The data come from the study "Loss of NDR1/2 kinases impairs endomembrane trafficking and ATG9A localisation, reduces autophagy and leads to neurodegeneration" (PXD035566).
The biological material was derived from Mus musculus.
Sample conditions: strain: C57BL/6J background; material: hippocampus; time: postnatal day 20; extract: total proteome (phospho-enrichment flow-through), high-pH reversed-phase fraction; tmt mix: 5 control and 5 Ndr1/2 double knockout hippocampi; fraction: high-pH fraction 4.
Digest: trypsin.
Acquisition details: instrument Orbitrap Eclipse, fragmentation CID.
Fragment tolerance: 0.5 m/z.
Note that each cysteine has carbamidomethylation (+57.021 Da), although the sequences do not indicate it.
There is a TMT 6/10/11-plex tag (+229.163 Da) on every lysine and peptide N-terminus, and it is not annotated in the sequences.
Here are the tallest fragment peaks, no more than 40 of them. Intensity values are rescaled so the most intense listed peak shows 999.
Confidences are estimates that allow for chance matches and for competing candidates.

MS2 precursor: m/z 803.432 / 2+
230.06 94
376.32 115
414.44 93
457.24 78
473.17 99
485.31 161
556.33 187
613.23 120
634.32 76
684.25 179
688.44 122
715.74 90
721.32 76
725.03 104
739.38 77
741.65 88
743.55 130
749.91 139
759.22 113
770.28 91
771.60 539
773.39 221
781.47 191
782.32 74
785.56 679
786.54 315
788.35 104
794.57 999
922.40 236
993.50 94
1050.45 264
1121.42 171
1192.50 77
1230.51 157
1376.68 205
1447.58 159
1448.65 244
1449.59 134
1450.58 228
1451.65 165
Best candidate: PSAAGAGGSSSGNK
Confidence: very strong
Other contenders: none in contention
Molecular formula: C60[13C]8H114N18[15N]2O24 | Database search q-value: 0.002
Fragment annotation: y1 = 376.32, a3 = 457.24, y2-NH3 = 473.17, b3 = 485.31, b4 = 556.33, b5 = 613.23, y4 = 634.32, b6 = 684.25, y5 = 721.32, a8 = 770.28, parent-H2O(2+) = 794.57, y8 = 922.40, y9 = 993.50, y10 = 1050.45, y11 = 1121.42, y12 = 1192.50, b13 = 1230.51